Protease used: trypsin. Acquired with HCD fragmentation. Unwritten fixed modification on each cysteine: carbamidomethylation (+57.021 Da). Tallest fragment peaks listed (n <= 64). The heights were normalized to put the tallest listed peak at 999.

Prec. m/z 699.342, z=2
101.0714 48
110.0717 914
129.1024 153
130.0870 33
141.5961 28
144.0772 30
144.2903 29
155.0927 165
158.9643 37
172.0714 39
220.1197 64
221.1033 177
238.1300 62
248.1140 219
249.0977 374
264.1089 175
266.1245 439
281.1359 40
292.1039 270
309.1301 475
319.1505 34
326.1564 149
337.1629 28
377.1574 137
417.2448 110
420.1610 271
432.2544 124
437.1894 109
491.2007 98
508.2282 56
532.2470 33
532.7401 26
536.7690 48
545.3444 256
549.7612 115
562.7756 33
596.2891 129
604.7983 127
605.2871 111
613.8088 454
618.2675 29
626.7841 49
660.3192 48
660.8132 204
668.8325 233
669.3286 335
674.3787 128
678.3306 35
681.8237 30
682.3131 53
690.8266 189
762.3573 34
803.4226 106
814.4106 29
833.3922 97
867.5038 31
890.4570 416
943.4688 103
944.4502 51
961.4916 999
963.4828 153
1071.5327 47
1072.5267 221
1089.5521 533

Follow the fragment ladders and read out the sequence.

Charge 2+ and m/z 699.342 put the neutral mass of the precursor at 1396.669 Da.

y series from the C-terminal end, starting value H2O + H+ (19.018):
y? 432.2544: +413.2366 = a gap, not read here
y? 545.3444: +113.0900 = L/I
y? 674.3787: +129.0343 = E
y? 803.4226: +129.0439 = E
y? 890.4570: +87.0344 = S
y? 961.4916: +71.0346 = A
y? 1089.5521: +128.0605 = Q
From the final y ion to the whole peptide (MH+): 308.12 = a gap, not read here

b series, reading in from the N-terminus, initial value a proton (1.007):
b? 172.0714: +171.0641 = perhaps G + N (order unknown)
b? 309.1301: +137.0587 = H
b? 437.1894: +128.0593 = Q
b? 508.2282: +71.0388 = A

These steps get as far as [gap 171.0641]HQASEEL[gap 413.2366], leaving the gaps open. I and L are not distinguished.

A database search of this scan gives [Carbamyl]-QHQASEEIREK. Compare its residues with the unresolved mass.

Gap 171.0641 -> [Carbamyl]-Q (171.064)
Gap 413.2366 -> REK (413.239)
The whole peptide comes to 1396.670 Da, against 1396.669 measured.

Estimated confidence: 99%
Fragment assignments:
mz,ion
432.25,y(3) +REK
545.34,y(4) +I
674.38,y(5) +E
803.42,y(6) +E
890.46,y(7) +S
961.49,y(8) +A
1089.55,y(9) +Q
613.81,y(10)++ +H
172.07,b(1) +[Carbamyl]-Q
309.13,b(2) +H
437.19,b(3) +Q
508.23,b(4) +A
129.10,y(1)-H2O
130.09,y(1)-NH3
1071.53,y(9)-H2O
1072.53,y(9)-NH3
536.77,y(9)-NH3++
604.80,y(10)-H2O++
605.29,y(10)-NH3++
292.10,b(2)-NH3
420.16,b(3)-NH3
491.20,b(4)-NH3
144.08,a(1)
281.14,a(2)
690.83,parent-NH3++
238.13,int. HQ-CO
266.12,int. HQ
337.16,int. HQA
101.07,immonium Q
110.07,immonium H